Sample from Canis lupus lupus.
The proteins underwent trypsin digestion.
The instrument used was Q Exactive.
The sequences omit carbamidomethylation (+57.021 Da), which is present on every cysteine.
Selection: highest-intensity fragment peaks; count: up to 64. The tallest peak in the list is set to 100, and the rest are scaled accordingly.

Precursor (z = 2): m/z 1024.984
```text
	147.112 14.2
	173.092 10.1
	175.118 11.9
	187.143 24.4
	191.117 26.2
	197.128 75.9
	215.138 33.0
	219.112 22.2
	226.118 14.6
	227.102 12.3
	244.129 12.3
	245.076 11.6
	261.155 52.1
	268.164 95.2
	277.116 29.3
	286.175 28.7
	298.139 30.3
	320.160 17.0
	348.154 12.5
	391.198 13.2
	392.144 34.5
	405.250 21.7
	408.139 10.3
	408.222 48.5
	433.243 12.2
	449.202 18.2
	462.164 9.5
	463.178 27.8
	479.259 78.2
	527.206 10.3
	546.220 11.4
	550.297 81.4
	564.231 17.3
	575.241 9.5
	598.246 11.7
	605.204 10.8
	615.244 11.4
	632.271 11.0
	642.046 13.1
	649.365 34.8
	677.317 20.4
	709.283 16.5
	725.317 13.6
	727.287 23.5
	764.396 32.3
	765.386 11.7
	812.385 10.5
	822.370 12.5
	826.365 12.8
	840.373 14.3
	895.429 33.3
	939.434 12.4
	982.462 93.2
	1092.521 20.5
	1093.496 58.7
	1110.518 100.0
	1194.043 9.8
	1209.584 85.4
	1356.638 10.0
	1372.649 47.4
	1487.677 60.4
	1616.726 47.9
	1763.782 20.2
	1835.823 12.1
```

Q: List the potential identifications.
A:
- ITAFEDYVQSMDVAAFNK, probability 0.99

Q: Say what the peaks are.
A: 1110.518 is y10, 268.164 is b3-H2O, 982.462 is y9, 1209.584 is y11, 550.297 is y5, 479.259 is y4, 197.128 is b2-H2O, 1487.677 is y13, 1093.496 is y10-NH3, 261.155 is y2, 408.222 is y3, 1616.726 is y14, 1372.649 is y12, 649.365 is y6, 392.144 is FED internal, 895.429 is y8, 215.138 is b2, 764.396 is y7, 277.116 is FE internal, 286.175 is b3, 463.178 is AFED internal, 191.117 is AF-CO internal, 187.143 is a2, 219.112 is AF internal, 405.250 is a4, 677.317 is b6, 1763.782 is y15, 449.202 is TAFE internal, 320.160 is TAF internal, 840.373 is b7, 147.112 is y1, 391.198 is y3-NH3, 348.154 is AFE internal, 822.370 is b7-H2O, 939.434 is b8, 244.129 is y2-NH3, 433.243 is b4, 245.076 is ED internal, 812.385 is a7, 408.139 is EDY internal, 173.092 is TA internal, 462.164 is QSMD internal

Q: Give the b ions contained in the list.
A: b2, b3, b4, b6, b7 and b8.

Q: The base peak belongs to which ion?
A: m/z 1110.518 corresponds to y10, i.e. the last 10 residues (QSMDVAAFNK), charge 1+.

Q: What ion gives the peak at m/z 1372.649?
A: Ion y12 is the peak at m/z 1372.649: the last 12 residues (YVQSMDVAAFNK), charge 1+.

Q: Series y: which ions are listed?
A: y1, y2, y3, y4, y5, y6, y7, y8, y9, y10, y11, y12, y13, y14 and y15.